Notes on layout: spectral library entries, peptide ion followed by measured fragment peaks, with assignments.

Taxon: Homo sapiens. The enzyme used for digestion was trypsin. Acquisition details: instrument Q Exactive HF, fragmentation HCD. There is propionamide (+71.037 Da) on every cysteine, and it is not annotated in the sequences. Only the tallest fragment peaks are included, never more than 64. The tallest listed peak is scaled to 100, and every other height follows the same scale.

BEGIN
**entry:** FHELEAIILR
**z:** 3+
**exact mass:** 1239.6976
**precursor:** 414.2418
# M/Z,RelativeIntensity,assignment
86.097,100,imm L/I
401.288,62,y3
288.204,26,y2
175.119,25,y1
727.342,19,b6
285.135,17,b2
514.373,15,y4
656.305,11,b5
120.081,11,imm F
585.410,11,y5
110.072,10,imm H
102.055,10,imm E
199.181,9,int(II-CO)
527.262,8,b4
129.103,7,
271.177,7,y2-NH3
136.076,6,
157.134,6,int(AI-CO)
246.157,5,
615.385,5,
359.242,5,
227.176,5,int(II)
130.050,4,
185.165,4,
344.978,4,
709.332,4,b6-H2O
147.113,3,
699.346,3,a6
267.109,3,int(HE)
396.180,3,
193.098,3,
201.147,3,y3 2+
601.369,3,
158.093,3,y1-NH3
408.187,2,
185.128,2,int(AI)
250.138,2,
268.108,2,
226.119,2,
628.309,2,a5
115.087,2,
509.237,2,int(HELE)
614.256,2,
130.087,2,
714.468,2,
499.267,2,a4
840.410,2,
251.149,2,
213.160,2,
166.061,2,
502.299,2,
156.113,2,
155.082,2,
580.275,2,
598.298,2,
257.140,2,a2
380.195,2,int(HEL)
143.118,2,
201.087,2,int(EA)
159.092,2,
183.149,2,
485.214,2,
770.383,1,
386.214,1,
END
Estimated probability: 99%

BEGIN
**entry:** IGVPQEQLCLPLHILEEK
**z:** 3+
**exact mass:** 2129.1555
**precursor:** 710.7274
# M/Z,RelativeIntensity,assignment
817.379,100,
866.404,74,
217.134,43,
978.565,42,y8
774.680,38,
823.703,36,
621.004,28,y15 3+
860.720,28,
817.042,27,
811.373,22,
931.512,19,
930.995,19,y15 2+
898.753,18,
860.406,18,
226.119,18,
866.085,17,
674.314,17,
171.113,16,b2
1265.694,14,y10
159.092,13,
774.334,13,
755.690,12,
218.134,12,
175.120,12,
959.381,12,
768.441,12,
899.074,11,
242.113,11,
856.052,10,
483.221,10,
768.670,10,
1072.465,9,
355.162,9,
596.303,9,
1091.638,9,y9
518.279,9,y4
811.043,9,
147.113,9,y1
245.129,9,
928.490,8,
844.477,8,
960.520,8,
658.382,8,
276.156,7,y2
674.566,7,
798.371,7,
850.401,7,
959.534,7,
873.962,7,y14-NH3 2+
755.341,7,
274.104,7,
155.082,7,
770.347,7,
1378.771,7,y11
258.144,7,y2-H2O
805.699,7,
749.670,7,
814.422,7,
1034.586,7,
1059.529,7,
961.508,7,
735.670,6,
489.786,6,y8 2+
147.059,6,
END
Estimated probability: 99%

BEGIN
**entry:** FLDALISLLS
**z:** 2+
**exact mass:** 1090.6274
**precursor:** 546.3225
# M/Z,RelativeIntensity,assignment
86.097,100,imm L/I
120.081,19,imm F
629.329,17,
219.134,12,y2
233.165,11,a2
106.050,10,y1
201.123,8,y2-H2O
447.224,8,b4
742.409,8,b7-H2O
560.311,7,b5
300.156,7,int(LDA)
376.187,5,b3
573.336,5,
516.243,5,
261.161,5,b2
760.423,4,b7
532.314,4,a5
647.343,4,
482.261,4,
558.290,4,
413.238,4,int(LDAL)
314.209,4,y3-H2O
133.086,4,
129.102,3,
175.119,3,
110.072,3,
136.076,3,
296.197,3,
84.081,3,
673.393,3,b6
227.175,3,int(LI)
147.113,3,
371.712,2,
173.129,2,
561.306,2,
89.060,2,
419.231,2,a4
298.212,2,int(ALI)
185.128,2,int(AL)
443.267,2,
385.244,2,int(ALIS)
183.113,2,
515.293,2,
199.180,2,int(LI-CO)
287.173,2,
330.181,2,
645.391,2,
346.666,1,
380.717,1,
84.045,1,
102.055,1,
628.357,1,
692.322,1,
401.240,1,y4-H2O
644.375,1,
143.117,1,
500.271,1,
791.439,1,
891.547,1,
367.234,1,
183.150,1,
595.341,1,
542.304,1,b5-H2O
981.121,1,
END
Estimated probability: 99%